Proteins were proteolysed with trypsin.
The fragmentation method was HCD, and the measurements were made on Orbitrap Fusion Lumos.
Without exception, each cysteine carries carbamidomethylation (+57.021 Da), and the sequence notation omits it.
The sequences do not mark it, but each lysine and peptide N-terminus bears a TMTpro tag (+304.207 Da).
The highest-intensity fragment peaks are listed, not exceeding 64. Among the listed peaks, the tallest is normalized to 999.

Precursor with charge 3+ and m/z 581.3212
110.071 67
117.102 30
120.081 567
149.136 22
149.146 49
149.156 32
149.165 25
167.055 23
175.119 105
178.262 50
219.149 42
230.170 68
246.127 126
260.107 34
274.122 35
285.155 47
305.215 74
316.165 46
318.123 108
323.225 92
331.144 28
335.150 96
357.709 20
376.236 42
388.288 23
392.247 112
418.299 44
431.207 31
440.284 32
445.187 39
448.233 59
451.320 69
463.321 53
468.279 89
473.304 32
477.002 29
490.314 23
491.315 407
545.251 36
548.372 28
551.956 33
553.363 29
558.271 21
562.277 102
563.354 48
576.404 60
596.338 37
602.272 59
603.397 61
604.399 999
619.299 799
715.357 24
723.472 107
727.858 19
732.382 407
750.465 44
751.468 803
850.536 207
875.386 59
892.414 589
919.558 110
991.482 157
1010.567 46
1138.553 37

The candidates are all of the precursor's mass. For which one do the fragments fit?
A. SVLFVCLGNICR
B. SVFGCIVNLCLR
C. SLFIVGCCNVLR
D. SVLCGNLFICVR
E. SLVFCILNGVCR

A, that is, SVLFVCLGNICR. Ion types: b and y; matched: 15 for A, 4 for B, 2 for C, 5 for D and 8 for E.

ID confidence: 99%
Labelled peaks: 604.399 [b(3)], 751.468 [b(4)], 619.299 [y(5)], 892.414 [y(7)], 120.081 [immonium F], 491.315 [b(2)], 732.382 [y(6)], 850.536 [b(5)], 991.482 [y(8)], 246.127 [internal CL-CO], 392.247 [b(1)], 318.123 [y(2)-NH3], 723.472 [a(4)], 175.119 [y(1)], 562.277 [y(4)], 335.150 [y(2)], 305.215 [intact tag], 576.404 [a(3)], 875.386 [y(7)-NH3], 448.233 [y(3)], 602.272 [y(5)-NH3], 463.321 [a(2)], 285.155 [internal LGN], 1010.567 [b(6)], 445.187 [internal CLGN], 1138.553 [y(9)], 545.251 [y(4)-NH3], 274.122 [internal CL], 260.107 [internal VC], 473.304 [b(2)-H2O], 431.207 [y(3)-NH3], 331.144 [internal CLG], 715.357 [y(6)-NH3]